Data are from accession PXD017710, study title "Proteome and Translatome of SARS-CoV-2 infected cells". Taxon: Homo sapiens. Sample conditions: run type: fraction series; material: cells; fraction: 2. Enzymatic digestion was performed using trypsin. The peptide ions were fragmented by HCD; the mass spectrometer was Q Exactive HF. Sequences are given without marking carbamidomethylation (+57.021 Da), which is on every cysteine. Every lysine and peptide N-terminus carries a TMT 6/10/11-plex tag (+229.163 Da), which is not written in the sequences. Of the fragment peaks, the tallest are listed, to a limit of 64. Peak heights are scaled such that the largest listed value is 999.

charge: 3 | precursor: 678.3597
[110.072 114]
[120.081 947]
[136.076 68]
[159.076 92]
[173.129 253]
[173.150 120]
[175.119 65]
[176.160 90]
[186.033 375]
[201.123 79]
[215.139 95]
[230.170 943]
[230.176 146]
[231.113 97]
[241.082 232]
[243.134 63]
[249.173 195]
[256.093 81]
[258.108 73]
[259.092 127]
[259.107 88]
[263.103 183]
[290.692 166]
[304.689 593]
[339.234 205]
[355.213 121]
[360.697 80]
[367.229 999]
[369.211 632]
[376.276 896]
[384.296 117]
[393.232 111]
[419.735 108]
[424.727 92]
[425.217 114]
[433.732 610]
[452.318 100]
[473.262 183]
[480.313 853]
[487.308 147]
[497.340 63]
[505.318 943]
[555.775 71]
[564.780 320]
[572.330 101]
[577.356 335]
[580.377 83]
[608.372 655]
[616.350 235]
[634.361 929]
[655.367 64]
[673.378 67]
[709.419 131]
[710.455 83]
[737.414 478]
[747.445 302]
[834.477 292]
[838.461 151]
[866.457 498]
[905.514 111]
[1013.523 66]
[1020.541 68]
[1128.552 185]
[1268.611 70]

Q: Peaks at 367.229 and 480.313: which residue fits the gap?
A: The observed gap, 113.084, agrees with the residue mass of leucine or isoleucine (L/I), 113.084.

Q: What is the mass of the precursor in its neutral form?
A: In daltons, 2032.057, from (m/z − 1.00728) × 3.

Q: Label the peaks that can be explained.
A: b1 at 367.229, imm. F at 120.081, cleaved tag at 230.170, y2 at 505.318, y3 at 634.361, y1 at 376.276, b2 at 480.313, b3 at 608.372, b4^2+ at 369.211, b5^2+ at 433.732, b3^2+ at 304.689, b5 at 866.457, b4 at 737.414, b7^2+ at 564.780, y4 at 747.445, y5 at 834.477, int(SL-28) at 173.129, y3-18 at 616.350, int(EE-18) at 241.082, a1 at 339.234, b7 at 1128.552, int(FD) at 263.103, a5 at 838.461, y2-18 at 487.308, a4 at 709.419, int(EE) at 259.092, imm. H at 110.072, b5-17^2+ at 425.217, y6 at 905.514, a2 at 452.318, int(LE-28) at 215.139, int(AS) at 159.076, b5-18^2+ at 424.727, a3 at 580.377, b4-17^2+ at 360.697, int(SL) at 201.123, int(QE) at 258.108, b7-18^2+ at 555.775, b9-18 at 1268.611, y7 at 1020.541, b6 at 1013.523, int(LE) at 243.134

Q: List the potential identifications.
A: HLQEEFDASLEEK - 99%

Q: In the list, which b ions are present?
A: b1, b2, b3, b4, b5, b6 and b7.